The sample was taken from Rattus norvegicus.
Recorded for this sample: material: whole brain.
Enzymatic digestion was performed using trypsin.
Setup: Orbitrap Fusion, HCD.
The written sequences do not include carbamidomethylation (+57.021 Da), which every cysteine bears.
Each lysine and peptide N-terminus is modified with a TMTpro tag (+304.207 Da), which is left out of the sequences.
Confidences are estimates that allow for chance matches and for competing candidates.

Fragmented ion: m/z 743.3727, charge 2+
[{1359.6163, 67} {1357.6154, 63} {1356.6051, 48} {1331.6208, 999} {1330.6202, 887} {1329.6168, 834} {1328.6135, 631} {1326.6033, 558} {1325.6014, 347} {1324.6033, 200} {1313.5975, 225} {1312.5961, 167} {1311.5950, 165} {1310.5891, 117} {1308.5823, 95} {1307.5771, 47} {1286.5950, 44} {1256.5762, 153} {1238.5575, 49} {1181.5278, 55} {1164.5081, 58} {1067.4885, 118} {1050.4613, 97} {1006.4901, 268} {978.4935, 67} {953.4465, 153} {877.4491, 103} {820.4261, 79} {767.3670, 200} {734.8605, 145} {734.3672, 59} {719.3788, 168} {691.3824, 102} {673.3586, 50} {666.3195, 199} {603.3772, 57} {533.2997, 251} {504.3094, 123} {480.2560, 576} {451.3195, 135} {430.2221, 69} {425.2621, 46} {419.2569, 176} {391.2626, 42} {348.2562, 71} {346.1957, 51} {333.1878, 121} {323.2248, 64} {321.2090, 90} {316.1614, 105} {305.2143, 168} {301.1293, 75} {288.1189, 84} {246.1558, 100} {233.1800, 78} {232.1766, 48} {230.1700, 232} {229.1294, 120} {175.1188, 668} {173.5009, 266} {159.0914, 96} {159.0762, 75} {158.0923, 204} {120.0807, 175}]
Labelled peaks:
  175.12 y1
  246.16 y2
  333.19 y3
  480.26 y4
  666.32 y6
  767.37 y7
  953.45 y8
  1067.49 y9
  419.26 b1
  533.30 b2
  719.38 b3
  820.43 b4
  877.45 b5
  1006.49 b6
  158.09 y1-NH3
  229.13 y2-NH3
  316.16 y3-NH3
  1050.46 y9-NH3
  391.26 a1
  691.38 a3
  978.49 a6
  734.37 precursor-H2O²⁺
  734.86 precursor-NH3²⁺
  288.12 int. TGE
  120.08 Imm-F
  159.09 Imm-W
  305.21 whole tag
Sequences that fit:
1. NNWTGEFSAR (prob. 0.99)
PTMs: only the fixed ones
Precursor mass error: -1.6 ppm
Matched intensity: 39%
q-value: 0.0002
Protein: BRISC and BRCA1-A complex member 2 (Babam2, Q6P7Q1)
Protein positions: 163-172
Species: Rattus norvegicus
Measured neutral mass: 1484.731 Da